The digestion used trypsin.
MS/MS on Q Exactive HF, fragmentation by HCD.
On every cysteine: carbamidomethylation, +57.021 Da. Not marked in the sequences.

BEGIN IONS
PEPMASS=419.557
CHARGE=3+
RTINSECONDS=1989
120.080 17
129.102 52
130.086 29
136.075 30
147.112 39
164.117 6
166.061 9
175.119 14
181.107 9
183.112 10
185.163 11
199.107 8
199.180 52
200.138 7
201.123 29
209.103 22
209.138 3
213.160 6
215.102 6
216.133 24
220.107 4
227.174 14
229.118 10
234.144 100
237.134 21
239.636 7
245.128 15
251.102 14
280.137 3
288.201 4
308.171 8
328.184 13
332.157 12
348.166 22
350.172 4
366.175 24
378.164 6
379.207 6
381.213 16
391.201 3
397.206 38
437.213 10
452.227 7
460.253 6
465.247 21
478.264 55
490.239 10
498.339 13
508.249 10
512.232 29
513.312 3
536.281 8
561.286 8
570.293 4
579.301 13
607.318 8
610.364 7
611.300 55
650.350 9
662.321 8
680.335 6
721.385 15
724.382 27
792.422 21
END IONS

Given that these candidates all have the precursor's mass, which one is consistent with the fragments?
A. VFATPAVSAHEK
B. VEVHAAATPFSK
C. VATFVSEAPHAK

Option B: VEVHAAATPFSK.

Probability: 99%
Ion assignments:
120.08: immonium F
129.10: y1-H2O
130.09: y1-NH3
147.11: y1
181.11: int(HA-CO)
199.11: int(TP)
201.12: a2
209.10: int(HA)
209.14: int(VH-CO)
216.13: y2-H2O
229.12: b2
234.14: y2
237.13: int(VH)
239.64: y4²⁺
245.13: int(PF)
280.14: int(HAA)
308.17: int(VHA)
328.18: b3
332.16: int(PFS)
348.17: int(EVH-H2O)
366.18: int(EVH)
379.21: int(VHAA)
381.21: y3
437.21: int(EVHA)
460.25: y4-H2O
465.25: b4
478.26: y4
536.28: b5
570.29: y11-H2O²⁺
579.30: y11²⁺
607.32: b6
650.35: y6
721.39: y7
792.42: y8